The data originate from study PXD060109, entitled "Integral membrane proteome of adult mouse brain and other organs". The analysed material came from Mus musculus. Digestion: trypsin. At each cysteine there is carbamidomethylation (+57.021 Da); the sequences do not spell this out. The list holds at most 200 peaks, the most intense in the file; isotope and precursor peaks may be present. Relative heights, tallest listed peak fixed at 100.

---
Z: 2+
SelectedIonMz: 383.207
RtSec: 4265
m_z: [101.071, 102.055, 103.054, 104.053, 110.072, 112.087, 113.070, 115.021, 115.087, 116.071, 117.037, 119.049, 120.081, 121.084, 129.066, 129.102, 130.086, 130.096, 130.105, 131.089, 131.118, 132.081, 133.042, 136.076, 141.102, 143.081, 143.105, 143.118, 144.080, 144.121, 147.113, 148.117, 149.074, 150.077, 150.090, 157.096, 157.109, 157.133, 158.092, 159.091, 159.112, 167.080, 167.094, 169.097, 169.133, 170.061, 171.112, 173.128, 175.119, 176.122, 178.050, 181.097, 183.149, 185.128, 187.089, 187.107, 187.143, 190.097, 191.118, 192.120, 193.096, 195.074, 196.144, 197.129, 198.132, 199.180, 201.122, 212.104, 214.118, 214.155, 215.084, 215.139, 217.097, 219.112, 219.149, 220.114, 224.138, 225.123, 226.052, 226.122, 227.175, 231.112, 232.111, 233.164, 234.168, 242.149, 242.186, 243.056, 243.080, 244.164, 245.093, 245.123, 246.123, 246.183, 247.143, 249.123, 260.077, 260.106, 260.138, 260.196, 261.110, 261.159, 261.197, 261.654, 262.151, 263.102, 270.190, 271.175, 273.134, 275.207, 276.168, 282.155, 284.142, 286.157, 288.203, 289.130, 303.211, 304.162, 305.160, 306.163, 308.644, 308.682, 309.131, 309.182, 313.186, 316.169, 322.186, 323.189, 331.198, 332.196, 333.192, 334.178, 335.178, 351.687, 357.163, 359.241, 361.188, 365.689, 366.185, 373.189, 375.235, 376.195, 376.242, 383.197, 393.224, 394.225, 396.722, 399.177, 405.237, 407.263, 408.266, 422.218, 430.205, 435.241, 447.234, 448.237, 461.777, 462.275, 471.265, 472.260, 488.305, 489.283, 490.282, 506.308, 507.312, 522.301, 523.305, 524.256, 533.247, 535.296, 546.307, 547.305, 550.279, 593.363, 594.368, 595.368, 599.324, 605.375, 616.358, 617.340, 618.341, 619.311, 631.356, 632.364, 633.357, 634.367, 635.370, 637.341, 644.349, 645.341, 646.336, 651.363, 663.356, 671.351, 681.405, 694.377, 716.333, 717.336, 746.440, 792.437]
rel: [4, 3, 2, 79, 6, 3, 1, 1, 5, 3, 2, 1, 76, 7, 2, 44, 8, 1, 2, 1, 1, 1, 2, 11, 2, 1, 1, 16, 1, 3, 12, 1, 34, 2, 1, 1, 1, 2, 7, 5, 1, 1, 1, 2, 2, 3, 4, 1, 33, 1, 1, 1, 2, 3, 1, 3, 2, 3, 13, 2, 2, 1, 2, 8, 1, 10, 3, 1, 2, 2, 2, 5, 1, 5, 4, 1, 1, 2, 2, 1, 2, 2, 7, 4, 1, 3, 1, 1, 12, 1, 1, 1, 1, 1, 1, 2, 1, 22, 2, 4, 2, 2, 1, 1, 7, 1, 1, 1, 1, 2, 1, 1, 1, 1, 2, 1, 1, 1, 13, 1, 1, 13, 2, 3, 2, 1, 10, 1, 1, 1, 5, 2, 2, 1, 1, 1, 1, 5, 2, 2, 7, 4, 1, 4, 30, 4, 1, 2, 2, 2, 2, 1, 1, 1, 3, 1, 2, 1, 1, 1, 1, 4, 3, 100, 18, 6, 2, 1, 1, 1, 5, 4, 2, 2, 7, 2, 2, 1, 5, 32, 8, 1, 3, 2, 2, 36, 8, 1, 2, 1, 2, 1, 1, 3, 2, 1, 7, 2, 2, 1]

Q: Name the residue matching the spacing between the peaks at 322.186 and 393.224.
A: They sit 71.038 apart, and that matches alanine (A) (residue mass 71.037).

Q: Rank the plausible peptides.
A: GALMAFR
Match confidence: 0.95
Runners-up: none in contention

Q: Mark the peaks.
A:
ion	m/z
a2	101.071
imm(M)	104.053
imm(R-NH3)	112.087
imm(F)	120.081
imm(F) isotope	121.084
b2	129.066
y1-H2O	157.109
y1-NH3	158.092
y1	175.119
y1 isotope	176.122
a3	214.155
b3-H2O	224.138
b3	242.149
y2-NH3	305.160
y2-NH3 isotope	306.163
int. ALM	316.169
y2	322.186
y2 isotope	323.189
b4	373.189
y3-NH3	376.195
y3	393.224
y3 isotope	394.225
y5	637.341

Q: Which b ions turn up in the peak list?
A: b2, b3 and b4.

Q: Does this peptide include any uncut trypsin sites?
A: It has none.